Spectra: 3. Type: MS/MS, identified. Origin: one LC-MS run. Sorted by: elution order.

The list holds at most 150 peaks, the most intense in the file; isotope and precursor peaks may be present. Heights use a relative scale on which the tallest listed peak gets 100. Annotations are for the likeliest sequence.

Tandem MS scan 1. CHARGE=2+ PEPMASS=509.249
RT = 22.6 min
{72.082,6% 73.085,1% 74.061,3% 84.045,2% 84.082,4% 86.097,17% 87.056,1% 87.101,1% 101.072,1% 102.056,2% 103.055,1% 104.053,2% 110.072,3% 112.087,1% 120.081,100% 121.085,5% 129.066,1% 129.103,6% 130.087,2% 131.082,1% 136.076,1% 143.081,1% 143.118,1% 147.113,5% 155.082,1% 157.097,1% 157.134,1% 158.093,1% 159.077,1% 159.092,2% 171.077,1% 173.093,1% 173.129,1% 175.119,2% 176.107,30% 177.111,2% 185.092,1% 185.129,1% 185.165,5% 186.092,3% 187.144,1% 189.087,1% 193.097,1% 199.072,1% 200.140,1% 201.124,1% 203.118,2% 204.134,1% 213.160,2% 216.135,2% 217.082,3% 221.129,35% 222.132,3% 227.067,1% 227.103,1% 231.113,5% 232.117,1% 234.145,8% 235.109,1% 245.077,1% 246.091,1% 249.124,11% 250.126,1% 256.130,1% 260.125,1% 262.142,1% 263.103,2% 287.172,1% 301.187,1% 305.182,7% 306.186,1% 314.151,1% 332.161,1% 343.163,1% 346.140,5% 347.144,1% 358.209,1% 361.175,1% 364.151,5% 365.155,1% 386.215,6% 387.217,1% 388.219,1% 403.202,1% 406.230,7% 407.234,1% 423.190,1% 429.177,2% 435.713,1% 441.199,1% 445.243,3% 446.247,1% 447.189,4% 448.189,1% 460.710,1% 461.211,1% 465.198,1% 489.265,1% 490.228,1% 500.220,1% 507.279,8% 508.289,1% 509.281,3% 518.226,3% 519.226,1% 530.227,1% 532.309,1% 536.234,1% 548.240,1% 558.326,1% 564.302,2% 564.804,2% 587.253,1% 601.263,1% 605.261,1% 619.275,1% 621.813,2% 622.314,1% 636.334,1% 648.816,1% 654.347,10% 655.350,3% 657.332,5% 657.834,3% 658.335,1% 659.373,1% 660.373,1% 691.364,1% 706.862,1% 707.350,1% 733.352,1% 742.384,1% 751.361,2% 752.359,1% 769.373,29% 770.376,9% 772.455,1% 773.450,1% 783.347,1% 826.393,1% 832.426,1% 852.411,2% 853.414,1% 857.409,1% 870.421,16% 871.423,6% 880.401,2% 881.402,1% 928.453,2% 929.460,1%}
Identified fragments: 147.113 [y1], 234.145 [y2], 305.182 [y3], 406.230 [y4], 507.279 [y5], 654.347 [y6], 769.373 [y7], 870.421 [y8], 435.713 [y8++], 249.124 [b2], 364.151 [b3], 129.103 [y1-H2O], 130.087 [y1-NH3], 216.135 [y2-H2O], 287.172 [y3-H2O], 388.219 [y4-H2O], 489.265 [y5-H2O], 636.334 [y6-H2O], 751.361 [y7-H2O], 852.411 [y8-H2O], 231.113 [b2-H2O], 346.140 [b3-H2O], 221.129 [a2], 131.082 [int(AS-CO)], 155.082 [int(TA-H2O)], 159.077 [int(AS)], 173.093 [int(TA)], 189.087 [int(TD-CO)], 199.072 [int(TD-H2O)], 217.082 [int(TD)], 235.109 [int(DF-CO)], 260.125 [int(TAS)], 263.103 [int(DF)], 361.175 [int(TTAS)], 465.198 [int(TDFT)], 74.061 [imm. T], 84.082 [imm. K-NH3], 120.081 [imm. F], 121.085 [imm. F isotope], 222.132 [a2 isotope], 232.117 [b2-H2O isotope], 250.126 [b2 isotope], 306.186 [y3 isotope], 347.144 [b3-H2O isotope], 365.155 [b3 isotope], 407.234 [y4 isotope], 508.289 [y5 isotope], 655.350 [y6 isotope], 752.359 [y7-H2O isotope], 770.376 [y7 isotope], 853.414 [y8-H2O isotope], 871.423 [y8 isotope]
Candidates:
1. FTDFTTASK | 99%
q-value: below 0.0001 | From protein: 3D-(3,5/4)-trihydroxycyclohexane-1,2-dione acylhydrolase (Decyclizing) (iolD, A0A6L9JGZ5) | Taxon: Photorhabdus laumondii | Neutral mass: 1016.483 Da

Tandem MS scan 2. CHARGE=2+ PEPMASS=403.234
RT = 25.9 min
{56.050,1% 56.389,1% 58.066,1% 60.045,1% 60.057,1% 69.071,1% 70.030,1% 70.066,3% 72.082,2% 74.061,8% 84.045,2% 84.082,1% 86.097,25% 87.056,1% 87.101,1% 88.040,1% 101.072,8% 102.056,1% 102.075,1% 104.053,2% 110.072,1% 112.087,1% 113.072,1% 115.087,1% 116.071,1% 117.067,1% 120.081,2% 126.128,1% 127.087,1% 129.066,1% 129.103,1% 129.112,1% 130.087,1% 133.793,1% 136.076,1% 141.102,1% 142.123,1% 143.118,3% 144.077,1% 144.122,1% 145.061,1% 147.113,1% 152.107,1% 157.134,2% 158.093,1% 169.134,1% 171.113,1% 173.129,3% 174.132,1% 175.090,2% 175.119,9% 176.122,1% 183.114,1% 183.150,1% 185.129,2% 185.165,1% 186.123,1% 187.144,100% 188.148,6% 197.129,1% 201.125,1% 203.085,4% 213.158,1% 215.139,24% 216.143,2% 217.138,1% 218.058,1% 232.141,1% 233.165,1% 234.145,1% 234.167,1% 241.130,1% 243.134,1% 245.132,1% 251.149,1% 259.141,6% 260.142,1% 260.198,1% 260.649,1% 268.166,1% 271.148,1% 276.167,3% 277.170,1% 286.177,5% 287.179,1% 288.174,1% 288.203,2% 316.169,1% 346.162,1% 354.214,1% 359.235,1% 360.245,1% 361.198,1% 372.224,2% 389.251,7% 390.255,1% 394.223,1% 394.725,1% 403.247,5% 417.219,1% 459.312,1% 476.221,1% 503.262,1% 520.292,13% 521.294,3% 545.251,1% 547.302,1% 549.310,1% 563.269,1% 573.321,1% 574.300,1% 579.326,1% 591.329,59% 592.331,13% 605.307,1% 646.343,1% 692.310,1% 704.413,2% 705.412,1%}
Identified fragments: 175.119 [y1], 276.167 [y2], 389.251 [y3], 520.292 [y4], 260.649 [y4++], 591.329 [y5], 704.413 [y6], 215.139 [b2], 286.177 [b3], 417.219 [b4], 158.093 [y1-NH3], 259.141 [y2-NH3], 372.224 [y3-NH3], 503.262 [y4-NH3], 573.321 [y5-H2O], 574.300 [y5-NH3], 197.129 [b2-H2O], 268.166 [b3-H2O], 74.061 [a1], 187.144 [a2], 394.725 [precursor-NH3++], 157.134 [int(LA-CO)], 175.090 [int(AM-CO)], 185.129 [int(LA)], 203.085 [int(AM)], 217.138 [int(MI-CO)], 245.132 [int(MI)], 316.169 [int(LAM)], 86.097 [imm. L/I], 104.053 [imm. M], 112.087 [imm. R-NH3], 129.112 [imm. R], 87.101 [imm. L/I isotope], 176.122 [y1 isotope], 188.148 [a2 isotope], 216.143 [b2 isotope], 260.142 [y2-NH3 isotope], 277.170 [y2 isotope], 287.179 [b3 isotope], 390.255 [y3 isotope], 521.294 [y4 isotope], 592.331 [y5 isotope], 705.412 [y6 isotope]
Candidates:
1. TLAMITR | 99%
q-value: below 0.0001 | From protein: Molecular chaperone (GPY51_08460, A0A6L9JI39) | Taxon: Photorhabdus laumondii | Neutral mass: 804.453 Da

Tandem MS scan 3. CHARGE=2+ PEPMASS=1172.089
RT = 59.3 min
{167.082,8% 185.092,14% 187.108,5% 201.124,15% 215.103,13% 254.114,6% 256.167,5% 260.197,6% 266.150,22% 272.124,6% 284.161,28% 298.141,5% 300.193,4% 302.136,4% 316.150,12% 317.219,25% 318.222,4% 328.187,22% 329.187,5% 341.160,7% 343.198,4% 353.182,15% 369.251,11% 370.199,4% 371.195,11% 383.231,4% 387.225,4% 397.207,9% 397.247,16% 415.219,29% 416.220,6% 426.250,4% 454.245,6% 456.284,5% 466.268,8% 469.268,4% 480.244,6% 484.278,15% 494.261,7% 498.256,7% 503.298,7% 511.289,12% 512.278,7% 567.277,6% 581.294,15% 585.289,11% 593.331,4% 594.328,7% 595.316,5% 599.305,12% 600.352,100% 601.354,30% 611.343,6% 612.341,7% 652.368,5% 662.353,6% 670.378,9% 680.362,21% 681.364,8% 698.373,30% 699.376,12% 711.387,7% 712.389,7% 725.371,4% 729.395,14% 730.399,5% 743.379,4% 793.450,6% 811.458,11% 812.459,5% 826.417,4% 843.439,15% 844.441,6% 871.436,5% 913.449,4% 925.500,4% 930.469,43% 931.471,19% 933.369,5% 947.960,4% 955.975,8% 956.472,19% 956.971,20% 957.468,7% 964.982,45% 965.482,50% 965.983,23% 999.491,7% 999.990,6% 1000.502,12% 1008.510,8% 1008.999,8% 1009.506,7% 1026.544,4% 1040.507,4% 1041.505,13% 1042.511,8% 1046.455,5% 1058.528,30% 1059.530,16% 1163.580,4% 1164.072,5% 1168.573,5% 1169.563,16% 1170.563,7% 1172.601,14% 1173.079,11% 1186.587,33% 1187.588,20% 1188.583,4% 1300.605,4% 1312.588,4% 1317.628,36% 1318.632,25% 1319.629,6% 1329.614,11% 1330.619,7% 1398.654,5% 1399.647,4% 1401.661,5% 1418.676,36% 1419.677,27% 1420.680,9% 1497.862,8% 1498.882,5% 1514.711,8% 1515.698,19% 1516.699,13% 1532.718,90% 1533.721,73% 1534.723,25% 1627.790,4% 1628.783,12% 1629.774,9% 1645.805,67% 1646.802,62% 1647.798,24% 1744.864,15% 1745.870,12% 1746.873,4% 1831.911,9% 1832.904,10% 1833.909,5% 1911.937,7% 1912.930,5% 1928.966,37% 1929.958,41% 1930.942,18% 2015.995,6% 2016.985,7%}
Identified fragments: 260.197 [y2], 317.219 [y3], 503.298 [y4], 600.352 [y5], 729.395 [y6], 843.439 [y7], 930.469 [y8], 1058.528 [y9], 1186.587 [y10], 1317.628 [y11], 1418.676 [y12], 1532.718 [y13], 1645.805 [y14], 1744.864 [y15], 1831.911 [y16], 1928.966 [y17], 964.982 [y17++], 2015.995 [y18], 215.103 [b2], 328.187 [b3], 415.219 [b4], 512.278 [b5], 599.305 [b6], 698.373 [b7], 811.458 [b8], 925.500 [b9], 1026.544 [b10], 711.387 [y6-H2O], 826.417 [y7-NH3], 913.449 [y8-NH3], 1041.505 [y9-NH3], 1168.573 [y10-H2O], 1169.563 [y10-NH3], 585.289 [y10-NH3++], 1300.605 [y11-NH3], 1401.661 [y12-NH3], 1514.711 [y13-H2O], 1515.698 [y13-NH3], 1627.790 [y14-H2O], 1628.783 [y14-NH3], 1911.937 [y17-NH3], 955.975 [y17-H2O++], 956.472 [y17-NH3++], 999.491 [y18-H2O++], 397.207 [b4-H2O], 494.261 [b5-H2O], 581.294 [b6-H2O], 680.362 [b7-H2O], 793.450 [b8-H2O], 187.108 [a2], 300.193 [a3], 387.225 [a4], 484.278 [a5], 670.378 [a7], 1163.580 [precursor-NH3++], 167.082 [int(SP-H2O)], 185.092 [int(SP)], 201.124 [int(IS)], 254.114 [int(SPS-H2O)], 266.150 [int(PSV-H2O)], 272.124 [int(SPS)], 284.161 [int(PSV)], 298.141 [int(DIS-H2O)], 316.150 [int(DIS)], 329.187 [int(INT)], 341.160 [int(PWG)], 371.195 [int(SPSV)], 397.247 [int(PSVI)], 454.245 [int(PWGI)], 511.289 [int(PSVIN)], 612.341 [int(PSVINT)], 318.222 [y3 isotope], 416.220 [b4 isotope], 601.354 [y5 isotope], 681.364 [b7-H2O isotope], 699.376 [b7 isotope], 730.399 [y6 isotope], 812.459 [b8 isotope], 844.441 [y7 isotope], 931.471 [y8 isotope], 956.971 [y17-NH3++ isotope], 957.468 [y17-NH3++ 2nd isotope], 965.482 [y17++ isotope], 965.983 [y17++ 2nd isotope], 999.990 [y18-H2O++ isotope], 1000.502 [y18-H2O++ 2nd isotope], 1042.511 [y9-NH3 isotope], 1059.530 [y9 isotope], 1164.072 [precursor-NH3++ isotope], 1170.563 [y10-NH3 isotope], 1187.588 [y10 isotope], 1188.583 [y10 2nd isotope], 1318.632 [y11 isotope], 1319.629 [y11 2nd isotope], 1419.677 [y12 isotope], 1420.680 [y12 2nd isotope], 1516.699 [y13-NH3 isotope], 1533.721 [y13 isotope], 1534.723 [y13 2nd isotope], 1629.774 [y14-NH3 isotope], 1646.802 [y14 isotope], 1647.798 [y14 2nd isotope], 1745.870 [y15 isotope], 1746.873 [y15 2nd isotope], 1832.904 [y16 isotope], 1833.909 [y16 2nd isotope], 1912.930 [y17-NH3 isotope], 1929.958 [y17 isotope], 1930.942 [y17 2nd isotope], 2016.985 [y18 isotope]
Candidates:
1. VDISPSVINTMQQSNEPWGIK | 99%
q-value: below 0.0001 | From protein: Helix-turn-helix transcriptional regulator (GPY51_20120, A0A6L9JP11) | Taxon: Photorhabdus laumondii | Neutral mass: 2342.163 Da

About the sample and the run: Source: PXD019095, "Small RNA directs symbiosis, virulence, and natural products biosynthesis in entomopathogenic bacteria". The biological material was derived from Photorhabdus laumondii. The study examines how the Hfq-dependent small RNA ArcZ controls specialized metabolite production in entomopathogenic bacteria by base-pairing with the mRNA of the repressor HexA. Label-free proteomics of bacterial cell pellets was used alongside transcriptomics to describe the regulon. Proteins were subjected to digestion with trypsin. Analysis was carried out on Q Exactive.